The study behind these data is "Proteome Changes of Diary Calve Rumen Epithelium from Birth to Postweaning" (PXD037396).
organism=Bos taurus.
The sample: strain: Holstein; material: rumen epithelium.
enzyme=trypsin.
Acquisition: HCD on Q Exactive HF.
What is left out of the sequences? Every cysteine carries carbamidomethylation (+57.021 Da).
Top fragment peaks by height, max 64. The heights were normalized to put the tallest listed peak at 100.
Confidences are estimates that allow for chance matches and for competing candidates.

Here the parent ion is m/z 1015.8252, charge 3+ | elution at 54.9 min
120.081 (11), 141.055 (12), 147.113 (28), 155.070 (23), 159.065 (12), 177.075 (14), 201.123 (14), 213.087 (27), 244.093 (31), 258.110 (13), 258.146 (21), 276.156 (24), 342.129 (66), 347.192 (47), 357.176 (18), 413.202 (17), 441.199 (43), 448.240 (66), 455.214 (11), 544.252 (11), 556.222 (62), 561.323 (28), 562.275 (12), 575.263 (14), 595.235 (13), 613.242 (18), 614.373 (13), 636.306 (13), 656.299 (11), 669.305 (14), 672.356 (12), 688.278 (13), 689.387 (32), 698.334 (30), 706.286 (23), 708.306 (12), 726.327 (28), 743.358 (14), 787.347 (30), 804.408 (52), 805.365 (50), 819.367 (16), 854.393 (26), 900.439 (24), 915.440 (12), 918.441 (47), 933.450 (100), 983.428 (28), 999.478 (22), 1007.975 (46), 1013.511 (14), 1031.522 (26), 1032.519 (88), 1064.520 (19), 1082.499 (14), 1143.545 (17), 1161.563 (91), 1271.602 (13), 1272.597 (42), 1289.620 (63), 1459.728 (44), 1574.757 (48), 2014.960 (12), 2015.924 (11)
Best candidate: GGELSMMVLLPDEVDGLQEVEDQLTAEK (0.99)
Formula: C129H213N31O49S2
Precursor mass error: -1.1 ppm
Explained intensity: 79%
Cleavages seen: 19 of 27
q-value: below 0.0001
Stretches of unproven order: G1-E3, S5-M7, P11-V14, G16-L17
Peak assignments: 147.113 y1; 201.123 internal LS; 213.087 internal PD; 244.093 b3; 258.110 internal QE; 258.146 y2-H2O; 276.156 y2; 342.129 internal PDE; 347.192 y3; 357.176 b4; 441.199 internal PDEV; 448.240 y4; 455.214 internal LPDE; 556.222 internal PDEVD; 561.323 y5; 613.242 internal PDEVDG; 636.306 y11-H2O(2+); 672.356 y6-NH3; 688.278 b7-H2O; 689.387 y6; 706.286 b7; 787.347 b8-H2O; 804.408 y7; 805.365 b8; 900.439 b9-H2O; 915.440 y8-H2O; 918.441 b9; 933.450 y8; 1007.975 y18(2+); 1013.511 b10-H2O; 1031.522 b10; 1032.519 y9; 1064.520 y19(2+); 1143.545 y10-H2O; 1161.563 y10; 1271.602 y11-H2O; 1272.597 y11-NH3; 1289.620 y11; 1459.728 y13; 1574.757 y14; 2014.960 y18